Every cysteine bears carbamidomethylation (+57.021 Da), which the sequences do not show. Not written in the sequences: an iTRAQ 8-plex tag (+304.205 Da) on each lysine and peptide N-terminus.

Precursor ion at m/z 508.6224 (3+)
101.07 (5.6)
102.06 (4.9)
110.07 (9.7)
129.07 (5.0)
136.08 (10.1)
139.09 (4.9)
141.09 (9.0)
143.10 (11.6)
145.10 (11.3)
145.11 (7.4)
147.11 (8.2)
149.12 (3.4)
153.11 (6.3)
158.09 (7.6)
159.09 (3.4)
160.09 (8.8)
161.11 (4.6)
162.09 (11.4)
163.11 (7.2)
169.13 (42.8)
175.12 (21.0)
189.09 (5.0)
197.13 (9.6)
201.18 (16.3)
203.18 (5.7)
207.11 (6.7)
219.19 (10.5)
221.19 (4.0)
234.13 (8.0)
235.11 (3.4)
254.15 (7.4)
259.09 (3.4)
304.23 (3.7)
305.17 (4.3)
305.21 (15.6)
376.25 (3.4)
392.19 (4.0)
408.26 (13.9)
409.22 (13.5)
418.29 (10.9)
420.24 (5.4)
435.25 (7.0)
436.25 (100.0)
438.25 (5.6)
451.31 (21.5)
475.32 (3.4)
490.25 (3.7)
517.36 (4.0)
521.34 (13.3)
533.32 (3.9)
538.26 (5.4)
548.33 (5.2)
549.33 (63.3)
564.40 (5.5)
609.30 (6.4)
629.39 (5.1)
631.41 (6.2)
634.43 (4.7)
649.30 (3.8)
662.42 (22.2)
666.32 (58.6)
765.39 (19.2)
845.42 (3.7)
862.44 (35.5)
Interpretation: MILPVGAESFR
Confidence in the match: 99%
Chemical formula: C62[13C]7H114N17[15N]O18S | Monoisotopic mass: 1522.8484 Da | Error: -2.0 ppm | Bonds covered: 9 of 10 | From protein: Gamma-enolase (ENO2, P09104) | Precursor neutral mass: 1522.845 Da | Cleavage: one end was not made by the enzyme | Order not shown by the fragments: S9-F10
Peak labels: {"int. GA-CO": 101.07, "imm E": 102.06, "int. GA": 129.07, "y1-NH3+": 158.09, "int. PV-CO": 169.13, "y1+": 175.12, "int. PV": 197.13, "int. SF-CO": 207.11, "int. SF": 235.11, "int. PVG": 254.15, "y3-NH3+": 392.19, "a1+": 408.26, "y3+": 409.22, "b1+": 436.25, "a2+": 521.34, "y4+": 538.26, "b2+": 549.33, "y5+": 609.30, "a3+": 634.43, "y6-NH3+": 649.30, "b3+": 662.42, "y6+": 666.32, "y7+": 765.39, "y8-NH3+": 845.42, "y8+": 862.44}

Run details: Origin (species): Homo sapiens. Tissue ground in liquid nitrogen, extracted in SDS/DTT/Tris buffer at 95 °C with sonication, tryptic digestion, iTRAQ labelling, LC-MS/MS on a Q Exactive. The sample: material: uterosacral ligament connective tissue. The protease here was trypsin. These spectra were measured on Q Exactive.